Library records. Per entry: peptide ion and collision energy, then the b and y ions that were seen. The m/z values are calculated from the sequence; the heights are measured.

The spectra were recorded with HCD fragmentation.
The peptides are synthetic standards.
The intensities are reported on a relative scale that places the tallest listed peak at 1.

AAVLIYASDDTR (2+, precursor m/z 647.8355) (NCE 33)
143.081 [0.101][b2] 175.119 [0.042][y1] 242.150 [0.797][b3] 276.167 [0.483][y2]
355.234 [0.437][b4] 391.194 [0.089][y3] 414.180 [0.011][y7++] 468.318 [0.059][b5]
470.722 [0.005][y8++] 506.221 [0.039][y4] 527.264 [0.003][y9++] 593.253 [0.188][y5]
631.381 [0.011][b6] 664.290 [0.353][y6] 702.419 [0.003][b7] 827.353 [1.000][y7]
940.437 [0.490][y8] 1053.521 [0.222][y9] 1152.589 [0.024][y10]

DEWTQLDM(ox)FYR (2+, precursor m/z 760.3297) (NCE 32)
175.119 [0.419][y1] 245.077 [0.755][b2] 338.182 [0.350][y2] 431.156 [0.440][b3]
485.251 [0.323][y3] 494.731 [0.025][y7++] 532.204 [0.289][b4] 545.255 [0.014][y8++]
632.286 [0.494][y4] 638.295 [0.052][y9++] 660.262 [0.032][b5] 747.313 [0.908][y5]
773.346 [0.035][b6] 860.397 [0.982][y6] 888.373 [0.009][b7] 988.456 [0.918][y7]
1089.503 [1.000][y8] 1275.583 [0.117][y9]

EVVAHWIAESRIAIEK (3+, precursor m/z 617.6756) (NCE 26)
147.113 [0.345][y1] 229.118 [0.337][b2] 328.187 [0.141][b3] 408.751 [0.344][y7++]
536.283 [0.071][b5] 565.332 [0.179][y10++] 658.372 [0.406][y11++] 722.362 [0.074][b6]
726.902 [0.584][y12++] 731.894 [0.057][b13++] 762.420 [0.570][y13++] 788.436 [0.211][b14++]
811.954 [1.000][y14++] 852.957 [0.269][b15++] 1035.526 [0.102][b9]

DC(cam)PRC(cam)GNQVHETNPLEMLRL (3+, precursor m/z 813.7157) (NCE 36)
132.102 [0.056][y1] 276.065 [0.433][b2] 288.203 [0.108][y2] 401.287 [0.075][y3]
430.661 [0.166][b7++] 436.257 [0.071][y7++] 494.690 [0.606][b8++] 529.219 [0.058][b4]
532.328 [0.302][y4] 544.224 [0.075][b9++] 612.753 [0.609][b10++] 661.370 [0.230][y5]
676.853 [0.297][y11++] 677.275 [0.426][b11++] 726.387 [0.039][y12++] 727.799 [0.272][b12++]
746.271 [0.055][b6] 774.454 [0.148][y6] 784.820 [0.324][b13++] 833.346 [0.037][b14++]
860.314 [0.224][b7] 871.507 [1.000][y7] 954.410 [0.058][b16++] 985.550 [0.355][y8]
988.372 [0.389][b8] 1082.541 [0.060][y18++] 1086.598 [0.550][y9] 1215.640 [0.350][y10]
1352.699 [0.190][y11]

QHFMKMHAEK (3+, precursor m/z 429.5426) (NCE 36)
147.113 [1.000][y1] 242.629 [0.403][y4++] 266.125 [0.139][b2] 276.155 [0.315][y2]
308.150 [0.061][y5++] 347.193 [0.904][y3] 372.197 [0.128][y6++] 413.193 [0.192][b3]
437.717 [0.052][y7++] 484.251 [0.982][y4] 511.252 [0.053][y8++] 615.292 [0.636][y5]
743.387 [0.447][y6] 874.427 [0.205][y7]

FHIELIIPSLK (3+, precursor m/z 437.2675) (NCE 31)
147.113 [0.139][y1] 222.644 [0.167][y4++] 260.197 [0.178][y2] 285.135 [0.312][b2]
347.229 [0.205][y3] 398.219 [0.235][b3] 444.282 [1.000][y4] 527.261 [0.347][b4]
557.366 [0.202][y5] 640.345 [0.609][b5] 670.450 [0.018][y6] 753.429 [0.255][b6]

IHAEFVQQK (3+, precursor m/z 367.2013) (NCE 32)
147.113 [0.420][y1] 226.119 [0.060][b4++] 251.150 [1.000][b2] 251.653 [0.016][y4++]
275.171 [0.122][y2] 322.187 [0.642][b3] 403.230 [0.149][y3] 451.230 [0.738][b4]
502.298 [0.161][y4] 598.298 [0.335][b5] 649.367 [0.014][y5] 697.367 [0.019][b6]

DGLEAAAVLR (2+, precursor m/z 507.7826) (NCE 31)
173.056 [0.052][b2] 175.119 [0.104][y1] 286.140 [0.158][b3] 288.203 [0.092][y2]
387.271 [0.123][y3] 415.182 [0.107][b4] 421.758 [0.019][y8++] 458.309 [0.314][y4]
486.219 [0.055][b5] 529.346 [0.572][y5] 557.257 [0.019][b6] 600.383 [1.000][y6]
628.294 [0.022][b7] 729.425 [0.897][y7] 842.509 [0.041][y8] 899.531 [0.037][y9]

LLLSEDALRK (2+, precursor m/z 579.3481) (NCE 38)
147.113 [0.056][y1] 227.175 [0.862][b2] 301.685 [0.007][y5++] 303.214 [0.056][y2]
340.259 [0.030][b3] 366.206 [0.025][y6++] 409.722 [0.147][y7++] 416.298 [0.049][y3]
427.292 [0.006][b4] 466.264 [0.133][y8++] 487.335 [0.383][y4] 522.806 [0.042][y9++]
602.362 [0.259][y5] 731.405 [0.234][y6] 742.398 [0.005][b7] 818.437 [1.000][y7]
931.521 [0.841][y8] 1011.583 [0.005][b9] 1044.605 [0.104][y9]

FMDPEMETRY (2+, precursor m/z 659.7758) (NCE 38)
182.081 [0.355][y1] 279.116 [0.072][b2] 338.182 [0.014][y2] 394.143 [0.060][b3]
439.230 [0.215][y3] 463.208 [0.064][y7++] 568.273 [0.104][y4] 699.313 [0.328][y5]
828.356 [0.206][y6] 925.408 [1.000][y7] 1040.435 [0.156][y8] 1171.476 [0.031][y9]

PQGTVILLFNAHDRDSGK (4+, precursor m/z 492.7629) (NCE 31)
147.113 [0.086][y1] 204.134 [0.028][y2] 226.119 [0.107][b2] 283.140 [0.099][b3]
291.166 [0.130][y3] 339.164 [0.017][y6++] 382.848 [0.031][y10+++] 384.188 [0.146][b4]
407.694 [0.069][y7++] 420.542 [0.039][y11+++] 443.212 [0.105][y8++] 458.237 [0.021][y12+++]
483.256 [0.485][b5] 500.234 [0.310][y9++] 562.294 [0.075][y5] 573.768 [1.000][y10++]
596.340 [0.501][b6] 630.310 [0.922][y11++] 646.362 [0.037][b12++] 677.321 [0.058][y6]
686.852 [0.538][y12++] 709.424 [0.124][b7] 743.394 [0.067][y13++] 814.380 [0.081][y7]
885.417 [0.055][y8] 999.460 [0.053][y9] 1146.529 [0.020][y10]

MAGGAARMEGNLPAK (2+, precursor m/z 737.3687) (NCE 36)
147.113 [0.399][y1] 203.085 [0.106][b2] 218.150 [0.271][y2] 260.106 [0.014][b3]
315.203 [1.000][y3] 317.128 [0.013][b4] 388.165 [0.029][b5] 428.287 [0.063][y4]
459.202 [0.008][b6] 523.729 [0.082][b11++] 580.271 [0.033][b12++] 599.351 [0.029][y6]
615.303 [0.066][b7] 636.330 [0.026][y13++] 671.848 [0.040][y14++] 728.394 [0.021][y7]
746.344 [0.028][b8] 859.434 [0.028][y8] 875.386 [0.116][b9] 932.408 [0.082][b10]
1046.451 [0.757][b11] 1086.572 [0.011][y10] 1159.535 [0.512][b12] 1271.652 [0.065][y13]
1327.625 [0.077][b14] 1342.690 [0.030][y14]

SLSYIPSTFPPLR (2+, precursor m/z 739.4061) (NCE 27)
175.119 [0.006][y1] 201.123 [0.074][b2] 288.155 [0.065][b3] 385.256 [0.005][y3]
451.219 [0.121][b4] 457.758 [0.083][y8++] 482.309 [0.078][y4] 514.300 [0.026][y9++]
564.303 [0.062][b5] 629.377 [0.025][y5] 661.356 [0.002][b6] 730.425 [0.015][y6]
817.457 [0.021][y7] 849.435 [0.002][b8] 914.509 [1.000][y8] 996.504 [0.003][b9]
1027.594 [0.066][y9] 1190.657 [0.024][y10] 1277.689 [0.043][y11]